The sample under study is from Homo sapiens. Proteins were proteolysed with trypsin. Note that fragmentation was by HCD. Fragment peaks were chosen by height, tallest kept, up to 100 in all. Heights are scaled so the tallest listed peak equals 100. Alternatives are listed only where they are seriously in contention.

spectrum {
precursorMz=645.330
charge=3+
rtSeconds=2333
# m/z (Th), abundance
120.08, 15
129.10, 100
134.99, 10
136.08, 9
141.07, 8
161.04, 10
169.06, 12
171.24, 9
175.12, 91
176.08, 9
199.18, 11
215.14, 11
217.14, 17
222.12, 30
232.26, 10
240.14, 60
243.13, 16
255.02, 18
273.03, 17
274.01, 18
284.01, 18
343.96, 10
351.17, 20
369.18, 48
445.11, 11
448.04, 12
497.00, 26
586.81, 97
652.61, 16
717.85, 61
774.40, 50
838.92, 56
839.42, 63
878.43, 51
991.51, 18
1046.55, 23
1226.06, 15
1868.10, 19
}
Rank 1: EKEIFDNQLLEERN[Deamidated]R (moderate) / EKEIFDN[Deamidated]QLLEERNR (very low)
The site of the modification is ambiguous.
Protein match: PWWP domain-containing DNA repair factor 3A (PWWP3A, Q2TAK8)
Organism: Homo sapiens
Assignments under the best match:
y9^2 586.81
y1 175.12
y13^2 isotope 839.42
y11^2 717.85
b2-18 240.14
y13^2 838.92
y12^2 774.40
b3-18 369.18
int(EI) 243.13
immonium F 120.08
int(EI-28) 215.14